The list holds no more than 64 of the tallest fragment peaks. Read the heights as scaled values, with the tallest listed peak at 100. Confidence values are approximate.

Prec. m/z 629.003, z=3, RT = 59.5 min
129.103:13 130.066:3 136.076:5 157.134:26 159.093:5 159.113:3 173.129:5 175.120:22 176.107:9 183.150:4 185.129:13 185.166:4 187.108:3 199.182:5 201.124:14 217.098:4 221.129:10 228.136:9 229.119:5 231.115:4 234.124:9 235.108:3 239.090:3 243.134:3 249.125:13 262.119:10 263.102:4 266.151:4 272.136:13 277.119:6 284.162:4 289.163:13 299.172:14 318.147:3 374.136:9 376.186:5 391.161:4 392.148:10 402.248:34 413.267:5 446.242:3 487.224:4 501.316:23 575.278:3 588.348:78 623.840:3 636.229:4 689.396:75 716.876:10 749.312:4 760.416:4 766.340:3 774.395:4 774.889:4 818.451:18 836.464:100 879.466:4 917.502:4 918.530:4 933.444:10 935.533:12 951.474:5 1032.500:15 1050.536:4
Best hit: ALNFEFDLVFTSVLNR
Conf.: very high, 99%
Modifications: none
Chemical formula: C88H133N21O25
Calculated monoisotopic mass: 1883.9781 Da
Matched intensity: 81%
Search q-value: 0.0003
Protein match: Bisphosphoglycerate mutase (BPGM, P07738)
Taxon: Homo sapiens
Neutral mass: 1883.987 Da
Peak labels: {"157.134": "a2", "159.113": "int SV-CO", "175.120": "y1", "185.129": "b2", "187.108": "int SV", "201.124": "int DL-CO", "221.129": "int FT-CO", "228.136": "int LN", "229.119": "int DL", "231.115": "int FT-H2O", "234.124": "int NF-CO", "235.108": "int FD-CO", "249.125": "int FT", "262.119": "int NF", "263.102": "int FD", "272.136": "y2-NH3", "277.119": "int FE", "289.163": "y2", "299.172": "b3", "374.136": "int EFD-H2O", "376.186": "int FDL", "391.161": "int NFE", "392.148": "int EFD", "402.248": "y3", "446.242": "b4", "501.316": "y4", "575.278": "b5", "588.348": "y5", "689.396": "y6", "818.451": "y7-H2O", "836.464": "y7", "933.444": "b8-NH3", "935.533": "y8", "1032.500": "b9-NH3"}

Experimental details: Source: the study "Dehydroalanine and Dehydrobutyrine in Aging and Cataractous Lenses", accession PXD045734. Species sampled: Homo sapiens. Sample details: material: lens fiber cells; extract: urea-insoluble fraction; lens region: inner nucleus. Proteolytic enzyme: trypsin. Instrument: Q Exactive (fragmentation by HCD).